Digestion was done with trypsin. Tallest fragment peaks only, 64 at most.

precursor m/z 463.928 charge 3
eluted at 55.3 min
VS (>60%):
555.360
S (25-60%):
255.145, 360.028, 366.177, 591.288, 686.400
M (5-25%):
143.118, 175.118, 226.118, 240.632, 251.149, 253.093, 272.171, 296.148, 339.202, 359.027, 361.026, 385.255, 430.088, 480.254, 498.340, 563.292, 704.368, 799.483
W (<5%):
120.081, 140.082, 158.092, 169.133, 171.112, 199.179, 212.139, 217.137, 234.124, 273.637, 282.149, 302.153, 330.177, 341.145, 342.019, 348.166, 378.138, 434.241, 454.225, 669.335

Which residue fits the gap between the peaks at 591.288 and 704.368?
The difference is 113.080, which corresponds to leucine or isoleucine (L/I), residue mass 113.084.

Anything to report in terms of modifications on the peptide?
No modifications to list.

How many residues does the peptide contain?
The peptide is 12 residues long.

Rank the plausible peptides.
LHDPQLMGIIPR
Reliability: firm
Other contenders: none in contention

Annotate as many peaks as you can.
175.118 y1, 272.171 y2, 385.255 y3, 498.340 y4, 555.360 y5, 686.400 y6, 799.483 y7, 251.149 b2, 366.177 b3, 591.288 b5, 296.148 b5++, 704.368 b6, 158.092 y1-NH3, 255.145 y2-NH3, 348.166 b3-H2O, 563.292 a5, 143.118 GI-CO internal, 171.112 GI internal, 226.118 PQ internal, 253.093 HD internal, 302.153 LMG internal, 339.202 PQL internal, 341.145 DPQ internal, 454.225 DPQL internal

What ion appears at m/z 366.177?
Identity of m/z 366.177: b3 - the first 3 residues (LHD), charge 1+.

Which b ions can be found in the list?
b2, b3, b5 and b6.

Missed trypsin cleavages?
There are none.

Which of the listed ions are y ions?
y1, y2, y3, y4, y5, y6 and y7.